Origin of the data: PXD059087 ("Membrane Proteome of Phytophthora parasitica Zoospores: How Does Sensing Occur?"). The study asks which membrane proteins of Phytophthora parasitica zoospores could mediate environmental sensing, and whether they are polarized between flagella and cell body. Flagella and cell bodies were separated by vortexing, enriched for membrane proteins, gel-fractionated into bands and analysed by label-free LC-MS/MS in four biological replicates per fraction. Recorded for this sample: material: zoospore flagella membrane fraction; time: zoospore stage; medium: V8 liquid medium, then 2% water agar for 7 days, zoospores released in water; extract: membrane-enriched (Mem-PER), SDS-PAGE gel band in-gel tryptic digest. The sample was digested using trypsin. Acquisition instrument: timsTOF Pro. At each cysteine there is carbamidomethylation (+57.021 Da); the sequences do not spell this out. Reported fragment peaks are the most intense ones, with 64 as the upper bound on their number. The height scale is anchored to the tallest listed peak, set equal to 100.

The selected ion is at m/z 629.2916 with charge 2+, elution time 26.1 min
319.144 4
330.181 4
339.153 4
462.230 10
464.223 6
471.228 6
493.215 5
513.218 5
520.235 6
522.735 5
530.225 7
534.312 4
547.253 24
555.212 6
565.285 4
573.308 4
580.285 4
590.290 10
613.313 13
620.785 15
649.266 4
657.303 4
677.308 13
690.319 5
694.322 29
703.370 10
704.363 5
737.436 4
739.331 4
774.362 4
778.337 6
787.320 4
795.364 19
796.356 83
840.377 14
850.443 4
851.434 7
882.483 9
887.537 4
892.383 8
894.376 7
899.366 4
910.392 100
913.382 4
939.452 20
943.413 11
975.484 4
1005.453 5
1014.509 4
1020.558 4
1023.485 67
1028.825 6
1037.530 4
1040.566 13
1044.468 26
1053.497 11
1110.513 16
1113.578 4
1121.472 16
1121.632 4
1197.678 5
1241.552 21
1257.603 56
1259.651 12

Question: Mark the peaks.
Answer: y8 at 910.392; y9 at 1023.485; y6 at 694.322; y5 at 547.253; y7 at 795.364; y10 at 1110.513; precursor-NH3^2 at 620.785; y8-H2O at 892.383; y5-NH3 at 530.225; y7-NH3 at 778.337; y9-H2O at 1005.453; b3-H2O at 330.181; y6-NH3^2 at 339.153; FGN internal at 319.144

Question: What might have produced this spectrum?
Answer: FSIDTFGNDNK
Chance of being right: 99%

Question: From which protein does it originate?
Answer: Calcium-transporting ATPase (AM587_10009303, W2JB51), residues 338 to 348.

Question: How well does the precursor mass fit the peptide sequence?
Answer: Compared with the calculated m/z (629.2909), the error amounts to +1.0 ppm.

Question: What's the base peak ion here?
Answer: m/z 910.392 is assigned as y8, that is, the last 8 residues (DTFGNDNK), charge 1+.